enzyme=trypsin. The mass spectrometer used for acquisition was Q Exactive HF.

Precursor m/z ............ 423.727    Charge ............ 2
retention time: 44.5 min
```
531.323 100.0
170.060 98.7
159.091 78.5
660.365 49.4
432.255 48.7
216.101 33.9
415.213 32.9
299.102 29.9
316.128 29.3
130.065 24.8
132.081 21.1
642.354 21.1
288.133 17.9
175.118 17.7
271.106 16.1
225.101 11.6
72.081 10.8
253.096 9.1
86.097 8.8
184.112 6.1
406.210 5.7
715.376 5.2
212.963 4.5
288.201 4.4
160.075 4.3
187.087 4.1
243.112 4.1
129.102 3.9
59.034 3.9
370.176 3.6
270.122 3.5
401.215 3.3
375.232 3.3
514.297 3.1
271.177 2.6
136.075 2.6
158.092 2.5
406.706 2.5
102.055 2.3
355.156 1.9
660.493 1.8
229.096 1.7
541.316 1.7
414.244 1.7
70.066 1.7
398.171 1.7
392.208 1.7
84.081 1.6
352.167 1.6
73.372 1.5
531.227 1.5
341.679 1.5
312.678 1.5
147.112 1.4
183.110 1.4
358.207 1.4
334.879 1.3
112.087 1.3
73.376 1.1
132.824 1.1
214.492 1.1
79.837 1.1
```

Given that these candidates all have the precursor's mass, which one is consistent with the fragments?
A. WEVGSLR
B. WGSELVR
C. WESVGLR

Chosen: A (WEVGSLR).

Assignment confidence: 99%
Identified fragments: 175.118 = y1+; 288.201 = y2+; 375.232 = y3+; 432.255 = y4+; 531.323 = y5+; 660.365 = y6+; 316.128 = b2+; 158.092 = y1-NH3+; 271.177 = y2-NH3+; 358.207 = y3-NH3+; 414.244 = y4-H2O+; 514.297 = y5-NH3+; 642.354 = y6-H2O+; 288.133 = a2+; 415.213 = precursor-NH3++; 72.081 = imm(V); 86.097 = imm(L/I); 102.055 = imm(E); 112.087 = imm(R-NH3); 159.091 = imm(W)